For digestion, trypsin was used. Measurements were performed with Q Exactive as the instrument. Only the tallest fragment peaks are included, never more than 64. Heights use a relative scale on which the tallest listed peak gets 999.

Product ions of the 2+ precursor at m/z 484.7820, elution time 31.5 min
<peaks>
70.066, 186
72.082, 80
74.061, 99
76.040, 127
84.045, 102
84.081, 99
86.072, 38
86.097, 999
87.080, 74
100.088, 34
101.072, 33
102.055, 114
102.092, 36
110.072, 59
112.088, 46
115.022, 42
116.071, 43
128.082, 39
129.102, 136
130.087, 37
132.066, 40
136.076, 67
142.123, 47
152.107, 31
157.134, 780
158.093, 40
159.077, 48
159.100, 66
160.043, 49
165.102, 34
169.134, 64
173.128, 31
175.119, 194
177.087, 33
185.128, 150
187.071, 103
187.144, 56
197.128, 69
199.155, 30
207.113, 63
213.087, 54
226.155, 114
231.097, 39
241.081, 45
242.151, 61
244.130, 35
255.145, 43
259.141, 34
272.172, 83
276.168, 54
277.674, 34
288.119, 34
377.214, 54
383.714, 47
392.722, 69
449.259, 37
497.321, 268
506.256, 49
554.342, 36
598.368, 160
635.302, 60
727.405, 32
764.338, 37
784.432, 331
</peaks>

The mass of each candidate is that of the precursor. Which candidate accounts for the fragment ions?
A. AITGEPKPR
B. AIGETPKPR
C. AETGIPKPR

B, i.e. AIGETPKPR. The counts of b and y ions that match are 7 for A, 10 for B and 4 for C.

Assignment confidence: high
Marked peaks:
70.066 Imm-P
74.061 Imm-T
84.045 Imm-E-H2O
84.081 Imm-K-NH3
86.097 Imm-L/I
102.055 Imm-E
112.088 Imm-R-NH3
157.134 a2
158.093 y1-NH3
159.077 int. GE-CO
175.119 y1
185.128 b2
187.071 int. GE
213.087 int. ET-H2O
226.155 int. PK
231.097 int. ET
242.151 b3
255.145 y2-NH3
272.172 y2
288.119 int. GET
383.714 y7-H2O++
392.722 y7++
449.259 y8++
497.321 y4
598.368 y5
727.405 y6
784.432 y7